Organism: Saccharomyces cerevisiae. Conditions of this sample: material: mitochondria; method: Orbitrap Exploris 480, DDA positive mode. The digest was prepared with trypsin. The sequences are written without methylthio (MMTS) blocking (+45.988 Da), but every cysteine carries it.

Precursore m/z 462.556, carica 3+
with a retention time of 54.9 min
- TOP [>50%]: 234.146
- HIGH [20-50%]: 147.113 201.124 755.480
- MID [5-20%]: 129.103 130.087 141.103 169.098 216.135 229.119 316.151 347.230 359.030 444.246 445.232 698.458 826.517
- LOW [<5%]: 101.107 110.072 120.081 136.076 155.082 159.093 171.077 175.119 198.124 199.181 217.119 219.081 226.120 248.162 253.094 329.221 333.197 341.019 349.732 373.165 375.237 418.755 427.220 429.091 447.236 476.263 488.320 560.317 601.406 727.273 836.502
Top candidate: DMDHLDVINWK - 90%
PTMs: none
Bond coverage: 6 of 10
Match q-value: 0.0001
Interpreted peaks:
ion	m/z
y1	147.11
y1-H2O	129.10
y7++	444.25
y1-NH3	130.09
y3	447.24
a2	219.08
Imm-K	101.11
Imm-W	159.09
y2	333.20
y4	560.32
b6	727.27
Imm-H	110.07